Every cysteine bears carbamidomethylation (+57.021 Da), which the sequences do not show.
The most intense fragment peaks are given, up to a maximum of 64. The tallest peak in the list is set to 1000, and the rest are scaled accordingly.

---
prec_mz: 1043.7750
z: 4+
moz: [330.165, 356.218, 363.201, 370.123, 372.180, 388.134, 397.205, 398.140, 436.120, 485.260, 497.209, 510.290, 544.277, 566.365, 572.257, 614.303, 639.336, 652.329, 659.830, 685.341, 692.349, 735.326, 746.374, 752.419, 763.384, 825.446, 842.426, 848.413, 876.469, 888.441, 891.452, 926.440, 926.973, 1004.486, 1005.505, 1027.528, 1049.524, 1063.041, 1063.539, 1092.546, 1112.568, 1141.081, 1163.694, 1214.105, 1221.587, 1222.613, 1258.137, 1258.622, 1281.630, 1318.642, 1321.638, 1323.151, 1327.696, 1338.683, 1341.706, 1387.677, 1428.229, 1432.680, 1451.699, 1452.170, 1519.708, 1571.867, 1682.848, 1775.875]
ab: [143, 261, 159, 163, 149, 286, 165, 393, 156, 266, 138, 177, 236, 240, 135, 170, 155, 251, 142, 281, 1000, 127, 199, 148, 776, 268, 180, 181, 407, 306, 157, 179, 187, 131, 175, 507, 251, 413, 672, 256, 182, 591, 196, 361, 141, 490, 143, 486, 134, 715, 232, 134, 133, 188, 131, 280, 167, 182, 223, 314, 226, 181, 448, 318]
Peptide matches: {"VITQAGEKDFQDLKSDPPQITDILSNPESEIAPSWFR": 0.90}
Precursor error: -1.0 ppm
Share of listed intensity explained: 36%
Bonds covered: 12 of 36
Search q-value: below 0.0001
Observed mass: 4171.071 Da
Peak identities: y5 692.349, y6 763.384, y7 876.469, y8 1005.505, y9 1092.546, y10 1221.587, y11 1318.642, y11^2 659.830, y12 1432.680, y13 1519.708, b16 1775.875, b16^2 888.441, b19^2 1049.524, b22^2 1214.105, b28^3 1027.528, internal ITD 330.165, internal PPQITD 652.329

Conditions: This one is from Arabidopsis thaliana. The sample was digested using trypsin.